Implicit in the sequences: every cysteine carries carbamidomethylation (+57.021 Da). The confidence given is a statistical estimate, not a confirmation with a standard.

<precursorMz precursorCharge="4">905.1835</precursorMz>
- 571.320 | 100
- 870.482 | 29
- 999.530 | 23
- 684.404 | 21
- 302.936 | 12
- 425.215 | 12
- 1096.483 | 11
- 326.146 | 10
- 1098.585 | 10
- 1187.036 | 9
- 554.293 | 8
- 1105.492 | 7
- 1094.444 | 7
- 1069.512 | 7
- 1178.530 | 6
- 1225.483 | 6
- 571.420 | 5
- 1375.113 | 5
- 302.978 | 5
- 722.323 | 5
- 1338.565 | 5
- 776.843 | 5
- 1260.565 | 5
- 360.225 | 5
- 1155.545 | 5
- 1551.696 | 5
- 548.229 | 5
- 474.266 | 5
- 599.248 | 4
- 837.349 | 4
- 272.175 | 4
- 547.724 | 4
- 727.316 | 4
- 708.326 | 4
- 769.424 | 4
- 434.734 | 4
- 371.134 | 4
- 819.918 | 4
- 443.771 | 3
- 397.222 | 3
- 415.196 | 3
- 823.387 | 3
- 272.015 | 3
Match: MSM[+15.9949]KEVDEQMLNVQNKNSSYFVEWIPNNVK
Conf.: medium, 70%
Lower-ranked matches: M[+15.9949]SMKEVDEQMLNVQNKNSSYFVEWIPNNVK, very low, 30%
The doubt is over which residue is modified.
Matched peaks for the first candidate: PNN internal at 326.146, y3 at 360.225, WIP internal at 397.222, VEW internal at 415.196, PNNV internal at 425.215, y4 at 474.266, b9 2+ at 547.724, b9 2+ isotope at 548.229, y5-NH3 at 554.293, y5 at 571.320, y6 at 684.404, b18 3+ at 708.326, b6 at 722.323, b7 at 837.349, y7 at 870.482, y8 at 999.530, b9 at 1094.444, b19-H2O 2+ at 1096.483, y9 at 1098.585, b19 2+ at 1105.492, b20-NH3 2+ at 1178.530, b20 2+ at 1187.036, b10 at 1225.483, b21 2+ at 1260.565, b11 at 1338.565, b13 at 1551.696

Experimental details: Biological source: Homo sapiens. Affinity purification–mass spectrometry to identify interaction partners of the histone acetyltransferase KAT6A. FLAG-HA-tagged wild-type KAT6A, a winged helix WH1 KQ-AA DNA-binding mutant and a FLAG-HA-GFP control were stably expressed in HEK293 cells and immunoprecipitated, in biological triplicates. The sample: strain: HEK293; material: cells; extract: FLAG immunoprecipitation. Protease for the digest: trypsin. Instrument: Q Exactive HF, HCD.